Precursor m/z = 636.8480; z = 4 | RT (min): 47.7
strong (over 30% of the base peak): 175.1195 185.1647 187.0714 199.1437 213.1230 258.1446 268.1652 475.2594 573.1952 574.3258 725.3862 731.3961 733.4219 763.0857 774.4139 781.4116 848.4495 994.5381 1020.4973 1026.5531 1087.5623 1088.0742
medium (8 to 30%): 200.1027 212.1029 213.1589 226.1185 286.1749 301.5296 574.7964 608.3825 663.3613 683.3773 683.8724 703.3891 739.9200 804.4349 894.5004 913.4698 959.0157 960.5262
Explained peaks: y1 +R 175.1195; y7 733.4219; y8 +D 848.4495; y10 +GD 1020.4973; y11^2+ +K 574.7964; y18^2+ 959.0157; y19^2+ +A 994.5381; y19^3+ 663.3613; y21^2+ +GE 1087.5623; y21^3+ 725.3862; y22^3+ +I 763.0857; b3 +SAV 258.1446; internal VI-CO 185.1647; internal GE 187.0714; internal VI 213.1589
Best match: SAVIGEAGSLRIELKGDDGSTTVLR, good, 90%
Mods: none | Elemental formula: C107H186N32O39 | Theoretical neutral mass: 2543.3555 Da | Precursor error: +2.9 ppm | Matched intensity: 51% | Bonds covered: 9 of 24 | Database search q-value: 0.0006 | Source protein: Isocitrate dehydrogenase [NADP] (OGH68_02870, A0ABY6I0M4) | Taxon: Streptomyces peucetius | Stretches of unproven order: S1-V3, G5-E6, G8-L14, G16-D17, G19-L24

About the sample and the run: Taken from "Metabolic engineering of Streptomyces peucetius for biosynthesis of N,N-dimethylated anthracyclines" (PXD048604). The biological source of the sample is Streptomyces peucetius subsp. caesius. Protease for the digest: trypsin. The peptide ions were fragmented by HCD; the mass spectrometer was Q Exactive HF.